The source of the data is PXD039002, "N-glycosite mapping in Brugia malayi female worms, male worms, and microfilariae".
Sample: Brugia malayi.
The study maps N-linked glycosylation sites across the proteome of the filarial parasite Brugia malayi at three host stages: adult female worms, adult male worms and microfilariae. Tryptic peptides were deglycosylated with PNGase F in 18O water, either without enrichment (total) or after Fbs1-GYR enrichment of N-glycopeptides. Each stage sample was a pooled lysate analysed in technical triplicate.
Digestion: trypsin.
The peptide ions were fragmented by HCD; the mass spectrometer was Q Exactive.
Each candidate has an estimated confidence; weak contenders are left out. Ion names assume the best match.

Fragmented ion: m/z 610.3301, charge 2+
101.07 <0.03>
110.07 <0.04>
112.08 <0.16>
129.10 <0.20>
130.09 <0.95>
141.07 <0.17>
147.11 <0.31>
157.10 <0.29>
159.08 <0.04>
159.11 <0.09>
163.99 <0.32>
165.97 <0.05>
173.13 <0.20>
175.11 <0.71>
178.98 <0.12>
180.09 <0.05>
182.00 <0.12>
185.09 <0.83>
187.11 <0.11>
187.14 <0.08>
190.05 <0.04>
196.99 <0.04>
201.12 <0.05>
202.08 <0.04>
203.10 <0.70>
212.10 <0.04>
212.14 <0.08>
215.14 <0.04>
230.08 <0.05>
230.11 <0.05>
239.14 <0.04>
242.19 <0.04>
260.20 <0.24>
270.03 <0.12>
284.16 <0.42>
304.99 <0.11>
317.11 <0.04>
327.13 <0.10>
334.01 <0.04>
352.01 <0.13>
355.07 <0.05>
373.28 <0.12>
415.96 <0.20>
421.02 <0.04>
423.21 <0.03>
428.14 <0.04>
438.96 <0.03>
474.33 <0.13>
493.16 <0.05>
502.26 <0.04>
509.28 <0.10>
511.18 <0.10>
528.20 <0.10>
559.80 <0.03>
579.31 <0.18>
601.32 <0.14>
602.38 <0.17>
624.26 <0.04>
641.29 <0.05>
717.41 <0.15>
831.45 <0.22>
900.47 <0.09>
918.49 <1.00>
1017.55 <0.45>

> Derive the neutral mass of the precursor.
1218.646 Da, which is the difference m/z − 1.00728 multiplied by 2.

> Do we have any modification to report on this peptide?
No, nothing to report.

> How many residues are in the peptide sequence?
Length: 12 residues.

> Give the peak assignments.
y1 +K: 147.11
y2 +L: 260.20
y3 +I: 373.28
y4 +T: 474.33
y6 +GA: 602.38
y7 +D: 717.41
y8 +N: 831.45
y9 +S: 918.49
y10 +V: 1017.55
y10++: 509.28
y11++ +T: 559.80
b2 +TT: 203.10
y1-H2O: 129.10
y1-NH3: 130.09
y2-H2O: 242.19
y9-H2O: 900.47
b2-H2O: 185.09
b3-H2O: 284.16
a2: 175.11
precursor-H2O++: 601.32
VS-CO internal: 159.11
TV-CO internal: 173.13
VS internal: 187.11
TI-CO internal: 187.14
TV internal: 201.12
SN internal: 202.08
GAT-H2O internal: 212.10
TI internal: 215.14
ND internal: 230.08
GAT internal: 230.11
SND internal: 317.11

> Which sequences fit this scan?
TTVSNDGATILK, 99%

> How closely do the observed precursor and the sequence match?
Compared with the calculated m/z (610.3301), the error amounts to +0.1 ppm.

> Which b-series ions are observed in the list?
b2.

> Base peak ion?
Ion: y9. m/z: 918.49. Corresponds to the last 9 residues (SNDGATILK), charge 1+.